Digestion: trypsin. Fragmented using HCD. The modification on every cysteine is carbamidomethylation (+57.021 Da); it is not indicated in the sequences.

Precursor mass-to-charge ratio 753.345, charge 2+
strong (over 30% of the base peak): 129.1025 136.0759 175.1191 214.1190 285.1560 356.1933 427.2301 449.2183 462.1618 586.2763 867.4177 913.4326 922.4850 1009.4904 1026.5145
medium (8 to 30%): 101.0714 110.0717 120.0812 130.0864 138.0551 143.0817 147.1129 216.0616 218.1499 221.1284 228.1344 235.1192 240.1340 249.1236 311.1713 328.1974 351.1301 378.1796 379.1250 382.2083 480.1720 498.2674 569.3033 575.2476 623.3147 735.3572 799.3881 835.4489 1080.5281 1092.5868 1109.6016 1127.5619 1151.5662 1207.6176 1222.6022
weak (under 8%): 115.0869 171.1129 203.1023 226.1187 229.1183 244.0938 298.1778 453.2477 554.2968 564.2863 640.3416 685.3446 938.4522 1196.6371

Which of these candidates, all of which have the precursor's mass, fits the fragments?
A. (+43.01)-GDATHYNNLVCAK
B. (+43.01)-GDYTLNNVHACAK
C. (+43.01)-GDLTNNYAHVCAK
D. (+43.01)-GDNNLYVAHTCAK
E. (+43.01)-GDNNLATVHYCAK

It's B: (+43.01)-GDYTLNNVHACAK.

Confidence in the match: 99%
Ions assigned: 147.1129 is y(1), 218.1499 is y(2), 378.1796 is y(3), 449.2183 is y(4), 586.2763 is y(5), 685.3446 is y(6), 799.3881 is y(7), 913.4326 is y(8), 1026.5145 is y(9), 1127.5619 is y(10), 564.2863 is y(10)^2, 216.0616 is b(2), 379.1250 is b(3), 480.1720 is b(4), 129.1025 is y(1)-18, 130.0864 is y(1)-17, 1009.4904 is y(9)-17, 462.1618 is b(4)-18, 575.2476 is b(5)-18, 351.1301 is a(3), 214.1190 is internal-NV, 228.1344 is internal-LN, 110.0717 is imm. H, 136.0759 is imm. Y